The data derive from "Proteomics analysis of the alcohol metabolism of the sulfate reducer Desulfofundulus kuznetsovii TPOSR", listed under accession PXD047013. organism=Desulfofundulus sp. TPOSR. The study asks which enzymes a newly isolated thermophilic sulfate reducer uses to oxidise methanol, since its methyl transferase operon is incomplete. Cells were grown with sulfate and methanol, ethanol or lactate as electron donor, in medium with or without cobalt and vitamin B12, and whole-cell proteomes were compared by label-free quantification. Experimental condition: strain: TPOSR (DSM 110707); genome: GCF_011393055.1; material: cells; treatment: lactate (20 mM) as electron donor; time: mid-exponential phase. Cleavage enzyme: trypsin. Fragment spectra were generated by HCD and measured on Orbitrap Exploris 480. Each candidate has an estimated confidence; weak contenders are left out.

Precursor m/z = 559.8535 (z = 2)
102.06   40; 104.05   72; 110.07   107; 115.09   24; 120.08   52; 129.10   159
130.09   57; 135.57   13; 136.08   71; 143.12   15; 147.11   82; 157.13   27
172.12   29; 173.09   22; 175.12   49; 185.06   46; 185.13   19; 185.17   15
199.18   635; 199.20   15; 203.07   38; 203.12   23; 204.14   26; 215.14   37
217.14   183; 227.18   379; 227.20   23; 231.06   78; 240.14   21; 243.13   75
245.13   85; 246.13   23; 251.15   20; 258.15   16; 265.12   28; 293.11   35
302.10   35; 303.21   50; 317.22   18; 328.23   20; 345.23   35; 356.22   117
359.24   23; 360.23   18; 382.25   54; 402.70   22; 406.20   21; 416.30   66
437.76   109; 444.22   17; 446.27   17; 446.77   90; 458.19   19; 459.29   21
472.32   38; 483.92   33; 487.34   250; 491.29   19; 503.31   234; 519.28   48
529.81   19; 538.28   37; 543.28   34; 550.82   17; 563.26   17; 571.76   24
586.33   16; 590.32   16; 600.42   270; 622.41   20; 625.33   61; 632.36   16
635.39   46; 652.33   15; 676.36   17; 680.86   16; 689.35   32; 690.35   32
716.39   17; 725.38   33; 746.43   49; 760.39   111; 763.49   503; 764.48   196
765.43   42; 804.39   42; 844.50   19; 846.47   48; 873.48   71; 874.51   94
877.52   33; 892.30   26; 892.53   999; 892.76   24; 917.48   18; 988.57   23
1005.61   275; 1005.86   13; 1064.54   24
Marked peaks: 147.11: y1+ +K; 303.21: y2+ +R; 416.30: y3+ +I; 487.34: y4+ +A; 600.42: y5+ +L; 763.49: y6+ +Y; 382.25: y6++; 892.53: y7+ +E; 446.77: y7++; 1005.61: y8+ +L; 503.31: y8++; 227.18: b2+ +IL; 356.22: b3+ +E; 519.28: b4+ +Y; 632.36: b5+ +L; 129.10: y1-H2O+; 130.09: y1-NH3+; 437.76: y7-H2O++; 199.18: a2+; 328.23: a3+; 491.29: a4+; 157.13: LA-CO internal; 185.13: LA internal; 215.14: LE-CO internal; 243.13: LE internal; 265.12: EY-CO internal; 293.11: EY internal; 406.20: LEY internal; 102.06: Imm-E; 136.08: Imm-Y
Putative IDs:
1. ILEYLAIRK (99%)
Elemental formula: C53H91N13O13; Precursor error: +5.8 ppm; Matched intensity: 65%; Backbone bonds with an ion: 8 of 8